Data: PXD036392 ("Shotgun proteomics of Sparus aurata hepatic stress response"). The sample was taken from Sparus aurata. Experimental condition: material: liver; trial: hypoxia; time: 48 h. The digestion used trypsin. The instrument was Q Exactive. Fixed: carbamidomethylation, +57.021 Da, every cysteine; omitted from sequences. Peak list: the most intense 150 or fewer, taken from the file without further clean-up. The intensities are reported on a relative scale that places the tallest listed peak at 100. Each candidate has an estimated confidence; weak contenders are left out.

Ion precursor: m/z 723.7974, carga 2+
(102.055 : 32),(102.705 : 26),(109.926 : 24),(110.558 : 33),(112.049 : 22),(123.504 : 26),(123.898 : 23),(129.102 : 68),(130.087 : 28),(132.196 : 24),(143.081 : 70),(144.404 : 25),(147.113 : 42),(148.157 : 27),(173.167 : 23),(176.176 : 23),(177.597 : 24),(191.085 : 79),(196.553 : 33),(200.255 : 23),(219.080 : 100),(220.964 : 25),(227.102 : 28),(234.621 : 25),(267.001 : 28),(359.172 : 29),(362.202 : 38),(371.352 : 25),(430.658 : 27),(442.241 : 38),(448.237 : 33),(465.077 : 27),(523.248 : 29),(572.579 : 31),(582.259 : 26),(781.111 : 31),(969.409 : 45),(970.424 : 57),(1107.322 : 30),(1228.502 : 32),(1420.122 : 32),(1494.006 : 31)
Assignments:
147.113 y1 +K
362.202 y3 +SQ
969.409 y8
1228.502 y10 +VC
219.080 b2 +SM
129.102 y1-H2O
130.087 y1-NH3
191.085 a2
102.055 Imm-E
Best match: SMVCGEEEYSQK, 0.90
Chemical formula: C58H91N15O24S2
Theoretical neutral mass: 1445.5803 Da
Error: -0.0 ppm
Explained intensity: 32%
Bonds covered: 4 of 11
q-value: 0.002
Protein match: Tropomyosin alpha-1 chain (TPM2, A0A671YHK0)
Protein positions: 206-217
Protein's organism: Sparus aurata
Residues the ladder does not order: S1-M2, V3-C4, G5-Y9, S10-Q11